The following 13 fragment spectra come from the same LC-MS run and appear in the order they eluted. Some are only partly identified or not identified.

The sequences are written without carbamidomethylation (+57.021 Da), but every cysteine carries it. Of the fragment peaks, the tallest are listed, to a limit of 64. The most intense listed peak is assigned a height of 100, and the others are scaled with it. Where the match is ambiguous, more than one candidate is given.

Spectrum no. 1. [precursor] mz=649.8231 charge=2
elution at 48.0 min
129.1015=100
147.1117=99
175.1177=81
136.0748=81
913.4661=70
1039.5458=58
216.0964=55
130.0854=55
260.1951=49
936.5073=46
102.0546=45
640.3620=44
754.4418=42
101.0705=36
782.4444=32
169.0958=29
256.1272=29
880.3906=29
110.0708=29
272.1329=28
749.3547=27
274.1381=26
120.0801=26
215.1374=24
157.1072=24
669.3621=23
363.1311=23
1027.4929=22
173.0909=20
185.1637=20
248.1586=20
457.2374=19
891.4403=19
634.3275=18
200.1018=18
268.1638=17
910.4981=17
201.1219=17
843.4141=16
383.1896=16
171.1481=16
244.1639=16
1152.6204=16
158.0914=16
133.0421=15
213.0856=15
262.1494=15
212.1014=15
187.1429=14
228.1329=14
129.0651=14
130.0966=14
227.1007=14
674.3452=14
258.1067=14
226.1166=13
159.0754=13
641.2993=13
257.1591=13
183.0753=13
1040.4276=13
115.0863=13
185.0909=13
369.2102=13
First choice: SGAM[Oxidation]PGAAPGPLEK
Match probability: 90%
Competing matches: nothing close
Formula: C55H91N15O19S | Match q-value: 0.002 | Residues whose order the peaks leave open: S1-A3, P5-A8, P9-E13
Assignments: y1-H2O (129.1015) | y1 (147.1117) | b3 (216.0964) | y1-NH3 (130.0854) | y10 (936.5073) | imm E (102.0546) | y6 (640.3620) | b10-CH4SO (749.3547) | b4 (363.1311) | int. GAA (200.1018) | int. GPL (268.1638) | int. PGA (226.1166)

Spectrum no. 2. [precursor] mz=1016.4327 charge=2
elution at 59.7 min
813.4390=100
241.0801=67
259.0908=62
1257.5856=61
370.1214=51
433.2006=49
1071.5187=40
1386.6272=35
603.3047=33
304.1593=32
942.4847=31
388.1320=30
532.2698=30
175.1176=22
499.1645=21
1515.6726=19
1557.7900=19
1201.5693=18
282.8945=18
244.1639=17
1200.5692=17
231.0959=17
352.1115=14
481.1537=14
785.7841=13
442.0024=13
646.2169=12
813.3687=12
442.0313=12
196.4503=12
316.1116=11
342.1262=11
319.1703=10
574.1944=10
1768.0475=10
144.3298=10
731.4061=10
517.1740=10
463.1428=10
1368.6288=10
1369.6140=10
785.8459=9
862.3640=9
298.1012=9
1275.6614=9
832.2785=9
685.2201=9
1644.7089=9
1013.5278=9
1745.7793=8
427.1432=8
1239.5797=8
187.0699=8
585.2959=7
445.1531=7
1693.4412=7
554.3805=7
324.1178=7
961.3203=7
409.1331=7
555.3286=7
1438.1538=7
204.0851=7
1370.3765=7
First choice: EEEEEEGEEEPLAVEER
Match probability: 99%
Competing matches: nothing close
Formula: C82H126N20O40 | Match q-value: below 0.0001 | Residues whose order the peaks leave open: P11-L12
Assignments: y7 (813.4390) | b2-H2O (241.0801) | b2 (259.0908) | y11 (1257.5856) | b3-H2O (370.1214) | y3 (433.2006) | y9 (1071.5187) | y12 (1386.6272) | y5 (603.3047) | y2 (304.1593) | y8 (942.4847) | b3 (388.1320) | y4 (532.2698) | y1 (175.1176) | b4-H2O (499.1645) | y13 (1515.6726) | y10 13C (1201.5693) | y10 (1200.5692) | a2 (231.0959) | b5 (646.2169) | int. EEG (316.1116) | b4 (517.1740) | y12-H2O (1368.6288) | y12-NH3 (1369.6140) | int. EEG-H2O (298.1012) | b7 (832.2785) | y14 (1644.7089) | y11-H2O (1239.5797) | int. EG (187.0699) | y5-H2O (585.2959) | int. EEEG (445.1531) | b8 (961.3203)

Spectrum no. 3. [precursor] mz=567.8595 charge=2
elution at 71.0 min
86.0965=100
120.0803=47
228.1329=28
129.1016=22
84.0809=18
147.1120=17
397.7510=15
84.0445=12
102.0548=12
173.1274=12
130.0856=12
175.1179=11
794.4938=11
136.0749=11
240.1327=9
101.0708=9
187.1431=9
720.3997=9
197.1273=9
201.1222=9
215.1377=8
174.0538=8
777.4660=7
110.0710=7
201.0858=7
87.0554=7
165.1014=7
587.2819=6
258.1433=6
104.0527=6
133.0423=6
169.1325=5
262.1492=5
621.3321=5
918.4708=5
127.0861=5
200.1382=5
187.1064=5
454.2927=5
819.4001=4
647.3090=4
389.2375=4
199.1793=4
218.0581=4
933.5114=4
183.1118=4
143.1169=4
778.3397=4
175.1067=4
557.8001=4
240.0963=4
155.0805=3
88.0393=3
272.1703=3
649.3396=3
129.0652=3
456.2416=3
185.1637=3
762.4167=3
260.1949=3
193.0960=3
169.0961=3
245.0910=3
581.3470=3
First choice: LNLPVGIRPR
Match probability: 90%
Competing matches: nothing close
Formula: C51H91N17O12 | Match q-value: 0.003 | Residues whose order the peaks leave open: L1-N2, P4-R8
Assignments: imm L/I (86.0965) | b2 (228.1329) | y7^2+ (397.7510) | y1 (175.1179) | y7 (794.4938) | y7-NH3 (777.4660) | imm N (87.0554) | a2 (200.1382) | y8^2+ (454.2927) | y7-NH3^2+ (389.2375) | y2 (272.1703) | y5-NH3 (581.3470)

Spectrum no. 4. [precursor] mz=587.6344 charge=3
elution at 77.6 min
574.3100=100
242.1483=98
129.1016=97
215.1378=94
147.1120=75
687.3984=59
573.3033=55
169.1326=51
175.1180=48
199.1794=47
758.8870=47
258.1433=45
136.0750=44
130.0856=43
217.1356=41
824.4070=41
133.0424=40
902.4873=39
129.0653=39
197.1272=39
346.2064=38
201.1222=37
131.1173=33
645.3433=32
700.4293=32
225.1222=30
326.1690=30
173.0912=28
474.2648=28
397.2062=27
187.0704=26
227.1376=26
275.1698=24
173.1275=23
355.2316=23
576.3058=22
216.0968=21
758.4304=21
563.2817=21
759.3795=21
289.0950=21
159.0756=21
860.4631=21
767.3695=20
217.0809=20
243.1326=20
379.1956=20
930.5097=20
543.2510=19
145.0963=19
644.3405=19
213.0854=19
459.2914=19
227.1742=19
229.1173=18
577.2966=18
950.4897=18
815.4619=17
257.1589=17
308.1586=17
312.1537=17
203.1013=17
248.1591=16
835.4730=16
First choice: LQLSECQSQLDLAQK
Match probability: 99%
Competing matches: nothing close
Formula: C73H125N21O27S | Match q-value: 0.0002 | Residues whose order the peaks leave open: S4-Q7
Assignments: y5 (574.3100) | b2 (242.1483) | y1-H2O (129.1016) | y1 (147.1120) | y6 (687.3984) | y2-NH3 (258.1433) | y1-NH3 (130.0856) | y14^2+ (824.4070) | imm C(cam) (133.0424) | y8 (902.4873) | y3 (346.2064) | b2-NH3 (225.1222) | y2 (275.1698) | b3 (355.2316) | y4 (459.2914) | y7 (815.4619) | y2-H2O (257.1589)

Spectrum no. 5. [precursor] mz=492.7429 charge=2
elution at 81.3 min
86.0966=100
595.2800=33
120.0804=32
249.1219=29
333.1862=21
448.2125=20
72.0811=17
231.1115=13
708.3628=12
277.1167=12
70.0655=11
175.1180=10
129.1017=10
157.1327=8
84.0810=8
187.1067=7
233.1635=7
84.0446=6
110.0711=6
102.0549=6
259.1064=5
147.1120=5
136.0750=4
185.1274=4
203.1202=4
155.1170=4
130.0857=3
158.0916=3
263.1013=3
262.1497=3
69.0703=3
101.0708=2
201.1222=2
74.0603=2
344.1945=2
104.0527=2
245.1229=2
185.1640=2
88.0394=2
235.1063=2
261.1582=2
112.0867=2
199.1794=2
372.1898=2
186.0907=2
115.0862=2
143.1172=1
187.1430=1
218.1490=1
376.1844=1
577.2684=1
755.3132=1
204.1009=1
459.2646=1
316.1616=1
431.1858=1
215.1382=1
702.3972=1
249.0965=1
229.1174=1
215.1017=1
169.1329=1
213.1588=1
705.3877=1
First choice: EFIFDASR
Match probability: 99%
Competing matches: nothing close
Formula: C45H65N11O14 | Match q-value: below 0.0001 | Residues whose order the peaks leave open: E1-F2
Assignments: imm L/I (86.0966) | y5 (595.2800) | imm F (120.0804) | a2 (249.1219) | y3 (333.1862) | y4 (448.2125) | y6 (708.3628) | b2 (277.1167) | y1 (175.1180) | int. FI-CO (233.1635) | imm E-H2O (84.0446) | a1 (102.0549) | b2-H2O (259.1064) | y1-NH3 (158.0916) | int. FD (263.1013) | y2 (262.1497) | y2-NH3 (245.1229) | imm D (88.0394) | int. FD-CO (235.1063) | int. FI (261.1582) | imm R-NH3 (112.0867) | b3-H2O (372.1898) | int. IFD (376.1844) | y5-H2O (577.2684) | y3-NH3 (316.1616) | y4-NH3 (431.1858)

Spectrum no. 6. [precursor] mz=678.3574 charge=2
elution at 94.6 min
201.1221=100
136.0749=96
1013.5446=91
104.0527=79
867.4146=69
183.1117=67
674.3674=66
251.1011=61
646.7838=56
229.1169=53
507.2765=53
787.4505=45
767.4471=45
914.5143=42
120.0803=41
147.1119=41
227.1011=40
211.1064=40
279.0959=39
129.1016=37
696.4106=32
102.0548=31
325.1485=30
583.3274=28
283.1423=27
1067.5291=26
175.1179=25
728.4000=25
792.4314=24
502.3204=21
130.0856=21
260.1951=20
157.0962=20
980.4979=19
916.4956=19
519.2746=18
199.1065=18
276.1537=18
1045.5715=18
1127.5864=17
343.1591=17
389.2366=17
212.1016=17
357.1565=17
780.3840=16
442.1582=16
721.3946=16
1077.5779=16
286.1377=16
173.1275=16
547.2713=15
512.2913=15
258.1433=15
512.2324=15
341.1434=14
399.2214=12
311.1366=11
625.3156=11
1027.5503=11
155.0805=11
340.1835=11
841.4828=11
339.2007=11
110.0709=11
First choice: EVNPEIGDILEK
Match probability: 99%
Competing matches: nothing close
Formula: C59H98N14O22 | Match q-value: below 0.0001 | Residues whose order the peaks leave open: E1-V2, G7-D8
Assignments: a2 (201.1221) | y9 (1013.5446) | y6 (674.3674) | b2 (229.1169) | y9^2+ (507.2765) | y7 (787.4505) | y1 (147.1119) | b2-H2O (211.1064) | y1-H2O (129.1016) | a1 (102.0548) | b3-H2O (325.1485) | y4 (502.3204) | y1-NH3 (130.0856) | y8 (916.4956) | y2 (276.1537) | y10 (1127.5864) | b3 (343.1591) | y3 (389.2366) | int. IGD (286.1377) | y2-H2O (258.1433) | int. PEIGD (512.2324) | int. NPE (341.1434) | int. IGDI (399.2214) | int. PEIGDI (625.3156) | int. PEI (340.1835)

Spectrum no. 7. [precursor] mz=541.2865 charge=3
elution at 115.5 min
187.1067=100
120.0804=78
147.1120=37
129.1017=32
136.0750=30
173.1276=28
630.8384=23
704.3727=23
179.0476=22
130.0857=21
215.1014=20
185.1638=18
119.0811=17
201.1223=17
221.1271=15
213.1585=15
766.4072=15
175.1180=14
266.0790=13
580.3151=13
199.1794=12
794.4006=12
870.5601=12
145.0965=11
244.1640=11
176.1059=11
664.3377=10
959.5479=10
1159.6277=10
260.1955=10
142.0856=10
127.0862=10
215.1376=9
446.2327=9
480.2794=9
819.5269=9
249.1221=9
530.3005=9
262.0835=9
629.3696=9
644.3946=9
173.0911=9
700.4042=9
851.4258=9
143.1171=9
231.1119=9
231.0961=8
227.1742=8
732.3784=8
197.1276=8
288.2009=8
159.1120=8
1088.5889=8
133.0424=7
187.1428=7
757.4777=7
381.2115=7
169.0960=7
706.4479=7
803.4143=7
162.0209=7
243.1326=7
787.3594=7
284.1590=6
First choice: DVFTAESEVRDIIK
Match probability: 99%
Competing matches: nothing close
Formula: C71H116N18O25 | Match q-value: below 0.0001 | Residues whose order the peaks leave open: D1-V2, S7-D11
Assignments: a2 (187.1067) | imm F (120.0804) | y1 (147.1120) | y1-H2O (129.1017) | y11^2+ (630.8384) | y12^2+ (704.3727) | y1-NH3 (130.0857) | b2 (215.1014) | y10^2+ (580.3151) | y8 (959.5479) | y10 (1159.6277) | y2 (260.1955) | y8^2+ (480.2794) | y9 (1088.5889) | y3^2+ (187.1428)

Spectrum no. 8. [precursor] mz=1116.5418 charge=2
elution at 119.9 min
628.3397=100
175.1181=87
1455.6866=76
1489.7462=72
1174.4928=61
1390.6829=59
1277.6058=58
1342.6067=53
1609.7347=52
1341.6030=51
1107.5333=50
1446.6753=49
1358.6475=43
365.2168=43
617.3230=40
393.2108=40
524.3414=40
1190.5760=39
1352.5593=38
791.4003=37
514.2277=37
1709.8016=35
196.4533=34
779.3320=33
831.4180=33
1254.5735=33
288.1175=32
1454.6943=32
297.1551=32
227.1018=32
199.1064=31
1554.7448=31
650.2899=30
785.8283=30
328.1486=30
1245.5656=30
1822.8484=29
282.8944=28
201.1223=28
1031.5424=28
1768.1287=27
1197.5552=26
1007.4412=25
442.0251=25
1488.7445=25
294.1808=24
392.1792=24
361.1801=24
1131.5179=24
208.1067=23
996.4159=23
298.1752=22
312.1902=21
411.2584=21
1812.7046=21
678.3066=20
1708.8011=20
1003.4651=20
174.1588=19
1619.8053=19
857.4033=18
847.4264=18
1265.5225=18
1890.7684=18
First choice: QPAIYSDVLNQGDVDAELER
Match probability: 90%
Competing matches: nothing close
Formula: C95H150N26O36 | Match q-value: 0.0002 | Residues whose order the peaks leave open: Q1-A3, Y5-V8, G12-D13, V14-D15, A16-E19
Assignments: y1 (175.1181) | precursor-H2O^2+ (1107.5333) | y12 (1358.6475) | y5 (617.3230) | b4-NH3 (393.2108) | y7 (831.4180) | b3 (297.1551) | y14-H2O (1554.7448) | y11 (1245.5656) | y16 (1822.8484) | y10 (1131.5179) | b2-H2O (208.1067) | y9 (1003.4651) | b8-NH3 (857.4033)

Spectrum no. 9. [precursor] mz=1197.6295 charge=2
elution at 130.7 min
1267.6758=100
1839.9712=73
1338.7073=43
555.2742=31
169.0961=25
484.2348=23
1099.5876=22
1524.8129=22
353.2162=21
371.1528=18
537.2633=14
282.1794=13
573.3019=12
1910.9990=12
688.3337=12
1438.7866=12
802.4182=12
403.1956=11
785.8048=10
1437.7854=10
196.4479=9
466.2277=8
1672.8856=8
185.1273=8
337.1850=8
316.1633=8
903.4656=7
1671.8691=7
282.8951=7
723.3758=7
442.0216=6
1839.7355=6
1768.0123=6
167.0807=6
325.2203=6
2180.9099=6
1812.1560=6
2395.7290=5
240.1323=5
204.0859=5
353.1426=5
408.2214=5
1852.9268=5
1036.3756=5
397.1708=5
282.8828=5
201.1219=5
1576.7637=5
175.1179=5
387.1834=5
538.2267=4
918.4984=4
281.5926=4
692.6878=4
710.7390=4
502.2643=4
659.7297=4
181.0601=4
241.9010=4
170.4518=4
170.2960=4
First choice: SDPALAPAFSVAPAPVTPSAQIMR
Match probability: 99%
Competing matches: nothing close
Formula: C107H172N28O32S | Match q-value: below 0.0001 | Residues whose order the peaks leave open: S1-A4, P7-A8, P13-A14, P15-V16, P18-M23
Assignments: y12 (1267.6758) | y18 (1839.9712) | y13 (1338.7073) | b6 (555.2742) | int. PA (169.0961) | b5 (484.2348) | y10 (1099.5876) | y15 (1524.8129) | int. PALA (353.2162) | b4 (371.1528) | b6-H2O (537.2633) | int. PAL (282.1794) | int. PAFSVA (573.3019) | y19 (1910.9990) | y6-NH3 (688.3337) | y14 13C (1438.7866) | y7 (802.4182) | int. PAFS (403.1956) | y14 (1437.7854) | b5-H2O (466.2277) | y16 13C (1672.8856) | int. AL (185.1273) | int. APAP (337.1850) | int. PAF (316.1633) | y8 (903.4656) | y16 (1671.8691) | int. APA (240.1323) | b4-H2O (353.1426) | int. VT (201.1219) | y1 (175.1179) | int. PAFSV (502.2643)

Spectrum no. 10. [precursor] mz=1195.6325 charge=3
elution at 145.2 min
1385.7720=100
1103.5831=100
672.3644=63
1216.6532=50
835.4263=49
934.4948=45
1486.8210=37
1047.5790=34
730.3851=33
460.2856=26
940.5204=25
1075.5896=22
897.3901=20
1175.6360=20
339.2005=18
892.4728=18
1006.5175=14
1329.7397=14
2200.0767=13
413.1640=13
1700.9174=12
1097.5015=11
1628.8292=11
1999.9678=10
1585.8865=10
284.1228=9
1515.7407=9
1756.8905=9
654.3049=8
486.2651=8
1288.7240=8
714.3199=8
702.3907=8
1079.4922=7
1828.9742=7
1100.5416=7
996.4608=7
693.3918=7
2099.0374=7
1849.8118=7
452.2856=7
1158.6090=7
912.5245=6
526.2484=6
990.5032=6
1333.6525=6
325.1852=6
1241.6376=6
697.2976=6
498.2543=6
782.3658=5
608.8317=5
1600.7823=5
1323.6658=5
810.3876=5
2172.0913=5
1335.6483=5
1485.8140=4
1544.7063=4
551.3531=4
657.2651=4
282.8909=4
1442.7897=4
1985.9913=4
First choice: LTRDPFPLYPGEEIQQDVTPLQIVYPDTALR
Match probability: 90%
Competing matches: nothing close
Formula: C164H254N40O50 | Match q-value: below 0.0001 | Residues whose order the peaks leave open: L1-D4, P5-F6, P7-L8, P10-E13, P26-D27, T28-R31
Assignments: y12 (1385.7720) | b9 (1103.5831) | y6 (672.3644) | y7 (835.4263) | y8 (934.4948) | y13 (1486.8210) | y9 (1047.5790) | b6 (730.3851) | y4 (460.2856) | b8 (940.5204) | a9 (1075.5896) | y10 (1175.6360) | int. PLQ (339.2005) | b19 (2200.0767) | int. PGEE (413.1640) | y15 (1700.9174) | b14 (1628.8292) | b17 (1999.9678) | y14 (1585.8865) | int. PGE (284.1228) | b13 (1515.7407) | b15 (1756.8905) | int. PGEEIQ (654.3049) | b4 (486.2651) | y11 (1288.7240) | a6 (702.3907) | y16 (1828.9742) | b19^2+ (1100.5416) | y12^2+ (693.3918) | b18 (2099.0374) | int. PLQI (452.2856) | y10-NH3 (1158.6090) | a8 (912.5245) | int. PGEEI (526.2484) | y22^2+ (1241.6376) | int. PDTAL (498.2543) | a19 (2172.0913) | int. PLQIV (551.3531)

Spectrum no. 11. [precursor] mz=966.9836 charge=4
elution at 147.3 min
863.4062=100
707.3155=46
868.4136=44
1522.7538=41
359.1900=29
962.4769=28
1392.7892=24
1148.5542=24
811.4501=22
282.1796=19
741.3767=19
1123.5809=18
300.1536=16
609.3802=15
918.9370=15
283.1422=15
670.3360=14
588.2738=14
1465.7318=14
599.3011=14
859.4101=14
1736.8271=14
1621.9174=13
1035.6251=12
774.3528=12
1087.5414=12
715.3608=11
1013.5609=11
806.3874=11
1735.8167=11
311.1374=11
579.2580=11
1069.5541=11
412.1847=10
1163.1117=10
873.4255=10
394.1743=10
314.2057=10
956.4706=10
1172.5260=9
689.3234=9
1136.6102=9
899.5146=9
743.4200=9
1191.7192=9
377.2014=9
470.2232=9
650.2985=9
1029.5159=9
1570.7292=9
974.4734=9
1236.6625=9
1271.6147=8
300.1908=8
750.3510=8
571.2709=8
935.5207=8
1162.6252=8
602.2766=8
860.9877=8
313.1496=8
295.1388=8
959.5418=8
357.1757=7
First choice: AVELDAAASQLNSNDAFVLVTPGGTFQWVGVGASDTEK
Match probability: 90%
Competing matches: nothing close
Formula: C170H262N44O59 | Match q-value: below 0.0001 | Residues whose order the peaks leave open: A1-E3, L4-A6, S9-Q10, N12-A16, F17-V20, P22-Q27, S34-D35, T36-K38
Assignments: y9 (863.4062) | y7 (707.3155) | y17^2+ (868.4136) | y3-H2O (359.1900) | y10 (962.4769) | y11 (1148.5542) | b8 (741.3767) | b3 (300.1536) | y18^2+ (918.9370) | b7 (670.3360) | int. PGGTFQ (588.2738) | b6 (599.3011) | y17-H2O^2+ (859.4101) | y17 13C (1736.8271) | y8 (806.3874) | y17 (1735.8167) | y5 (579.2580) | b11 (1069.5541) | int. LVT (314.2057) | b10 (956.4706) | y3 (377.2014) | y6 (650.2985) | b16 (1570.7292) | int. TPGG (313.1496)

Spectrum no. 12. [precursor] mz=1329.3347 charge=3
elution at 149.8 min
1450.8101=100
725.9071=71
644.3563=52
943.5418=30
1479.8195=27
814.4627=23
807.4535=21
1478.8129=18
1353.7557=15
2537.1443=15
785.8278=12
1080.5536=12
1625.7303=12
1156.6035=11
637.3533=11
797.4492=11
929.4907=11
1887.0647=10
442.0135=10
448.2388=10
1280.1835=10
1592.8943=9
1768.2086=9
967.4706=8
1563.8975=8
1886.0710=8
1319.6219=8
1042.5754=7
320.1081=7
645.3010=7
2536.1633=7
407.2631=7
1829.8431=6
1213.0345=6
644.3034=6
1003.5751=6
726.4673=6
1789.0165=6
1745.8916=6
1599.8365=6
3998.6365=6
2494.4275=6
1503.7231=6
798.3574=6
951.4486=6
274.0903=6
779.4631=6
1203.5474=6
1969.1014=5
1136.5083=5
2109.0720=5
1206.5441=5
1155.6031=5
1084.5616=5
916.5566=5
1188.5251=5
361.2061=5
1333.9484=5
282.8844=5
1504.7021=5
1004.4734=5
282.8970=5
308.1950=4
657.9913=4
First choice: GMMLEDLENALAEHAPAGGDLASELPPLTIDGIPVSVDK
Match probability: 90%
Competing matches: nothing close
Formula: C173H281N43O60S2 | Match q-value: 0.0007 | Residues whose order the peaks leave open: G1-M3, L4-A15, P16-E24, P27-T29, G32-I33, P34-V35, V37-K39
Assignments: y14 (1450.8101) | y14^2+ (725.9071) | y6 (644.3563) | y8 (814.4627) | y13 (1353.7557) | b15 (1625.7303) | int. PPLTID (637.3533) | y9 (929.4907) | y4 (448.2388) | y15 (1563.8975) | y10 (1042.5754) | b3 (320.1081) | b25 (2536.1633) | y3 (361.2061) | int. LPP (308.1950)

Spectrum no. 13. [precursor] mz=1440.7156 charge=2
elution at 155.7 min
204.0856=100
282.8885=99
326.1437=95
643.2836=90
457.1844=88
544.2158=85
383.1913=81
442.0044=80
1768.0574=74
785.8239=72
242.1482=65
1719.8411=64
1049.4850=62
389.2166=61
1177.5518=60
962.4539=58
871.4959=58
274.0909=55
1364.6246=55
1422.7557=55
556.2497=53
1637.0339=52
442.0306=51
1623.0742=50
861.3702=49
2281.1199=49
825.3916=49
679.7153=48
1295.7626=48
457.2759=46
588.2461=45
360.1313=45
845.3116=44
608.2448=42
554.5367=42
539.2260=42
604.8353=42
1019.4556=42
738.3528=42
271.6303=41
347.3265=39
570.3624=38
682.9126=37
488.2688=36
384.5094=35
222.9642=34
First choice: GLAFIQDPDGYWIEILSPNNMVSITS
Match probability: 60%
Competing matches: nothing close
Assignments: b3 (242.1482) | y10 (1049.4850) | b4 (389.2166) | b11 (1177.5518) | y9 (962.4539) | y5-H2O (488.2688)

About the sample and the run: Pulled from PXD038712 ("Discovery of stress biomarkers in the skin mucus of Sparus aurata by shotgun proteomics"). Sampled organism(s): Sparus aurata. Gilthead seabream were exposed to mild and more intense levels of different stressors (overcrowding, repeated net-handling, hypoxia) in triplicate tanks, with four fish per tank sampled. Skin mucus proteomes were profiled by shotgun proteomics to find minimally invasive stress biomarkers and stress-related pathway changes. Experimental condition: material: skin mucus; treatment: repeated net-handling. The peptides result from digestion with trypsin. Data acquired on Q Exactive.